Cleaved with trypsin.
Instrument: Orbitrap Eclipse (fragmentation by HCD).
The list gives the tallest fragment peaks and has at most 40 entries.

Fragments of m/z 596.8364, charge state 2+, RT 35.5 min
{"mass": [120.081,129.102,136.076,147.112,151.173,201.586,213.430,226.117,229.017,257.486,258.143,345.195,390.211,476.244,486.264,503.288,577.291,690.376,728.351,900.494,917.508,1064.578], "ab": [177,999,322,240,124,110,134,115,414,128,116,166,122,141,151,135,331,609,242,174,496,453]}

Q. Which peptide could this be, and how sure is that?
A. KFNILTSNQK - 99%

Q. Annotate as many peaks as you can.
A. 129.10 y1-H2O+, 690.38 y6+, 917.51 y8+, 1064.58 y9+, 577.29 y5+, 147.11 y1+, 120.08 immonium F, 900.49 b8-H2O+, 486.26 b4-NH3+, 476.24 y4+, 390.21 b3+, 258.14 y2-NH3+